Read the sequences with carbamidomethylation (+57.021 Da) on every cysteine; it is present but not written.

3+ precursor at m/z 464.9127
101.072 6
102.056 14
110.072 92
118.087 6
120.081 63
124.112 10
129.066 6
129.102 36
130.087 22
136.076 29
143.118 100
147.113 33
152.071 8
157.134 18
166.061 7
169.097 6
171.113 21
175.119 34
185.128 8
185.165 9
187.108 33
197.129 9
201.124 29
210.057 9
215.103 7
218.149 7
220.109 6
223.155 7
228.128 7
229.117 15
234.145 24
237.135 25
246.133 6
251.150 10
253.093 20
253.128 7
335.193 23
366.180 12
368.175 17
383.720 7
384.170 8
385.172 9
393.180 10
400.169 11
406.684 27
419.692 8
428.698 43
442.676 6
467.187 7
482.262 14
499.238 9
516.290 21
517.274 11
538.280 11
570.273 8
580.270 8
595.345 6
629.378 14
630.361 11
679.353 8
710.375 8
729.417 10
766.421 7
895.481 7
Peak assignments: 110.072 [Imm-H], 120.081 [Imm-F], 129.102 [y1-H2O], 130.087 [y1-NH3], 147.113 [y1], 234.145 [y2], 237.135 [b2], 335.193 [y3], 400.169 [b3], 482.262 [y4], 499.238 [b4], 570.273 [b5], 595.345 [y5], 710.375 [y6]
Possible identities: {"VHM[Dioxidation]VAIDIFTSK": 0.80}
Measured neutral mass: 1391.716 Da

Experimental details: Species listed for the study: Caenorhabditis elegans and Homo sapiens. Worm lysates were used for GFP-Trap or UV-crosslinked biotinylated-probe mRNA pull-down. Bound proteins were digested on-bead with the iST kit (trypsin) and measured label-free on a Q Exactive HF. The proteins were cleaved with trypsin. Instrument used: Q Exactive HF. Fragmentation used: HCD.